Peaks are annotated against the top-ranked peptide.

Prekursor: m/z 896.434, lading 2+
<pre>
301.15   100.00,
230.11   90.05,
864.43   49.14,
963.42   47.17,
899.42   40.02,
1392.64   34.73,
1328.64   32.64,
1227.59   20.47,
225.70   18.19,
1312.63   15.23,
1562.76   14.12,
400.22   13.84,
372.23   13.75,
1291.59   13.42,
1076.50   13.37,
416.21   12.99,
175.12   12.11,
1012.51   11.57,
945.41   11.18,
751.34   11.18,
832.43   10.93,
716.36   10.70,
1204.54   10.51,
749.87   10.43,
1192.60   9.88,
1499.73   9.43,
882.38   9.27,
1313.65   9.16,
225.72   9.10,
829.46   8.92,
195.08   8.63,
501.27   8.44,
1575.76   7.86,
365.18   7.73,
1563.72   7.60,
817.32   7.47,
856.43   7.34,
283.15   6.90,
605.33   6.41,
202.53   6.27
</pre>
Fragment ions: {"301.15": "b3", "230.11": "b2", "864.43": "precursor-CH4SO(2+)", "963.42": "y8", "899.42": "y8-CH4SO", "1392.64": "y12", "1328.64": "y12-CH4SO", "1227.59": "y11-CH4SO", "1312.63": "b12", "1562.76": "y14", "400.22": "b4", "372.23": "a4", "1291.59": "y11", "1076.50": "y9", "416.21": "y4-CH4SO", "1012.51": "y9-CH4SO", "945.41": "y8-H2O", "751.34": "y6", "716.36": "b7", "829.46": "b8", "501.27": "b5", "283.15": "b3-H2O"}
Putative peptide: TQAVTSQIPDRDM[Oxidation]GEK
Match confidence: firm, 99%
Runners-up: none in contention
Modifications: oxidation on M13 | Theoretical neutral mass: 1790.8469 Da | Share of listed intensity explained: 78% | Bond coverage: 8 of 15 | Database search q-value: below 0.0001 | Precursor neutral mass: 1790.853 Da | Order taken from the database: T1-Q2, S6-Q7, P9-D10, R11-D12, M13-K16

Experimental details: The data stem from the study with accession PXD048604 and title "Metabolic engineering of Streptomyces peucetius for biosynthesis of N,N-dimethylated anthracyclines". In terms of species, the sample is from Streptomyces peucetius subsp. caesius. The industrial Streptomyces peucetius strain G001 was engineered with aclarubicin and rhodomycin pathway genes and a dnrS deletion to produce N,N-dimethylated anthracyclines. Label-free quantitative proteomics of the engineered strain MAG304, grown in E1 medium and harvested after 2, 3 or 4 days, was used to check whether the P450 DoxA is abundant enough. The protease used was trypsin. Acquisition details: instrument Q Exactive HF, fragmentation HCD.